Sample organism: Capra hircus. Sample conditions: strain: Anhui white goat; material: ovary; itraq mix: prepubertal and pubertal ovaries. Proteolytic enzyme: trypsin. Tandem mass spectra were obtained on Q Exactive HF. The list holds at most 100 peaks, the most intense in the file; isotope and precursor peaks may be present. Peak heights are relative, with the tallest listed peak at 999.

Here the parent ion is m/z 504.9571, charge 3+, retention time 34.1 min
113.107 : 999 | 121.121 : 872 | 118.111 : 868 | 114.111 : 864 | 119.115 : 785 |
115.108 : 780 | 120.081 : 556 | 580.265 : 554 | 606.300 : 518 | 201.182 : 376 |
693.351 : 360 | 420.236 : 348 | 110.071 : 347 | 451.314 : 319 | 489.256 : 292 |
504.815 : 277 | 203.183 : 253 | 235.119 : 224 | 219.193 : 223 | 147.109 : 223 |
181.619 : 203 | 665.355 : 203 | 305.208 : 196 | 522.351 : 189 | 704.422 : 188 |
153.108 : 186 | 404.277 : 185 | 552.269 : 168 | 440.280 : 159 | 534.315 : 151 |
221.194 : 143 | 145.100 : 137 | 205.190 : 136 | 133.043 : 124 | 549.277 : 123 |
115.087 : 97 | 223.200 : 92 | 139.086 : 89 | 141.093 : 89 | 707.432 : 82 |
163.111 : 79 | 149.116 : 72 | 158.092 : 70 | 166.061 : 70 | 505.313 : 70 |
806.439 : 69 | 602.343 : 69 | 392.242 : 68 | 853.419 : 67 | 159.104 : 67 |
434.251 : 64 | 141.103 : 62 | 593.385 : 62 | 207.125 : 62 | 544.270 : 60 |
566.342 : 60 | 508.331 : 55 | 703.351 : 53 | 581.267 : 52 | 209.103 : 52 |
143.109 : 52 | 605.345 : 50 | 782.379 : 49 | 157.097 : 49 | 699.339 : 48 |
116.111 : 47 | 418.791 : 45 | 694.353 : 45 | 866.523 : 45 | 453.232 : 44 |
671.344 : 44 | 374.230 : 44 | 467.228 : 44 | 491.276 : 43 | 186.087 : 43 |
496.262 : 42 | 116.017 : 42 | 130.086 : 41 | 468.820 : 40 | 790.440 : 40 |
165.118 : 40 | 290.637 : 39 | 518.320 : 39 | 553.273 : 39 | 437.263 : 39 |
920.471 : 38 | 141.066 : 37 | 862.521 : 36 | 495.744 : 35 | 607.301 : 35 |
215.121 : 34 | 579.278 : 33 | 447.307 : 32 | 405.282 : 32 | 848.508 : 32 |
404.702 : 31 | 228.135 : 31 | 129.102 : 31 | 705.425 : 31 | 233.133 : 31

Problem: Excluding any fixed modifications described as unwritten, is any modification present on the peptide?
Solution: Yes, the peptide has an iTRAQ 8-plex tag on the N-terminus, carbamidomethylation on C2 and an iTRAQ 8-plex tag on K8.

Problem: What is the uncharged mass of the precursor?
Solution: (m/z − 1.00728) × 3 = 1511.849 Da.

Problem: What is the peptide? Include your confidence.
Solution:
* (+304.21)-DC(+57.02)LINAAK(+304.21) [0.99]

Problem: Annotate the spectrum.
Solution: 113.107 (reporter ion); 114.111 (reporter ion); 115.108 (reporter ion); 116.111 (reporter ion); 118.111 (reporter ion); 119.115 (reporter ion); 121.121 (reporter ion); 133.043 (Imm-C(cam)); 305.208 (whole tag); 392.242 (a1); 420.236 (b1); 451.314 (y1); 522.351 (y2); 552.269 (a2); 553.273 (a2 isotope); 580.265 (b2); 581.267 (b2 isotope); 593.385 (y3); 665.355 (a3); 693.351 (b3); 694.353 (b3 isotope); 707.432 (y4); 806.439 (b4); 920.471 (b5)

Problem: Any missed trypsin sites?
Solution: Missed cleavages: none.